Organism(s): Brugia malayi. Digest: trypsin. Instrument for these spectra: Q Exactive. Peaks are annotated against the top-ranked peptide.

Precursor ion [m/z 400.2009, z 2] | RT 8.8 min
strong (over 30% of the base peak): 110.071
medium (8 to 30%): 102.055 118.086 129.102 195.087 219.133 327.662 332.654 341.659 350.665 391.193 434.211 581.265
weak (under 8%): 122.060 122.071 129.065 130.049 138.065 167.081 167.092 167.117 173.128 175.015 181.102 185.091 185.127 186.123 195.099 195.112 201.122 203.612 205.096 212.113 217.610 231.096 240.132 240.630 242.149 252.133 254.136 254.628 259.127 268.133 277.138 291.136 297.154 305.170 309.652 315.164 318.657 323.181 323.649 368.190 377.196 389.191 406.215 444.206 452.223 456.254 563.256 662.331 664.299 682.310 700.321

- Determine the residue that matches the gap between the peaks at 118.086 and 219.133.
  The gap comes to 101.047. The residue that fits is threonine (T), residue mass 101.048.

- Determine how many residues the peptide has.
  Residue count: 7.

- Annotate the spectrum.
  y1 +V 118.086; y2 +T 219.133; y6 662.331; b2 +HG 195.087; b3 +K 323.181; b4 +E 452.223; b5 +E 581.265; b5(2+) 291.136; b6 +T 682.310; b6(2+) 341.659; y2-18 201.122; b3-18 305.170; b4-18 434.211; b4-18(2+) 217.610; b5-18 563.256; b6-18 664.299; b6-18(2+) 332.654; a2 167.092; prec-18(2+) 391.193; internal GK 186.123; internal ET 231.096; internal GKE-18 297.154; internal GKE 315.164; internal GKEE 444.206; Imm-E 102.055; Imm-H 110.071

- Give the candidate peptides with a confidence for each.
  1) HGKEETV, probability 0.99

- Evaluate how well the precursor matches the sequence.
  +0.1 ppm, based on a calculated m/z of 400.2009.

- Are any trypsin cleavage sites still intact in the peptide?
  Yes, 1; the enzyme did not cut after K3.